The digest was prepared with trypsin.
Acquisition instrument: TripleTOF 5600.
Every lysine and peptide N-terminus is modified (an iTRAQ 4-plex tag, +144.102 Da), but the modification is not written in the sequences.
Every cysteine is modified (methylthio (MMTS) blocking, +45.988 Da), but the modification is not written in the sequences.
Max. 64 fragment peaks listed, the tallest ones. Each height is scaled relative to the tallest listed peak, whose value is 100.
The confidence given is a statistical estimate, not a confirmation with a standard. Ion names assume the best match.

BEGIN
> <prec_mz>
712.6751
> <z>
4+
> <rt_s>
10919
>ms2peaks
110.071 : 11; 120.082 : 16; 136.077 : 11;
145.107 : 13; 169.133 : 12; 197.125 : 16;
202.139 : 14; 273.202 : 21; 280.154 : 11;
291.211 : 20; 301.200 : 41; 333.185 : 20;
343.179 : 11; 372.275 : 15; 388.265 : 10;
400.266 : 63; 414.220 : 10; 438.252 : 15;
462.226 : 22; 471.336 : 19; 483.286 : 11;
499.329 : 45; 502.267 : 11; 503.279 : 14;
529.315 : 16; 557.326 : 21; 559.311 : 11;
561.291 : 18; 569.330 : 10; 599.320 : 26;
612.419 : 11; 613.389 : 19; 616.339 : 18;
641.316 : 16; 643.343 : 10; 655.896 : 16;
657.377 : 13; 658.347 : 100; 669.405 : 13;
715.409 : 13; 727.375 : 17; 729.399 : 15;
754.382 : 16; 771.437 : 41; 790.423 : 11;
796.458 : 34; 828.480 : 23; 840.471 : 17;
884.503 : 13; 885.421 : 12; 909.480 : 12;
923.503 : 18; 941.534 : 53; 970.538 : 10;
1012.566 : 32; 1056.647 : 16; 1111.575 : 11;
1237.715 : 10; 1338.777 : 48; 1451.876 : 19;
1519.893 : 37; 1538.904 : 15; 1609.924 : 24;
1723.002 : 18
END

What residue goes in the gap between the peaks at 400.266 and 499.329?
The gap equals 99.063 and corresponds to valine (V), which has a residue mass of 99.068.

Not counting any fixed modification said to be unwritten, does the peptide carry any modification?
No modifications to list.

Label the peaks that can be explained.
{"y3": 333.185, "y4": 462.226, "y5": 561.291, "y6": 658.347, "y7": 771.437, "y8": 884.503, "y9": 941.534, "y10": 1012.566, "b2": 301.200, "b3": 400.266, "b4": 499.329, "b5": 612.419, "b8": 1056.647, "b11": 1338.777, "b12": 1451.876, "b13": 1538.904, "b14": 1609.924, "b15": 1723.002, "y6-NH3": 641.316, "b14-H2O^2": 796.458, "a2": 273.202, "a3": 372.275, "a4": 471.336, "int. PV-CO": 169.133, "int. PV": 197.125, "int. GKDG": 502.267, "whole tag": 145.107}

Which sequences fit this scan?
- GVVVLGKDGPQISALLAGILPVESAR 0.99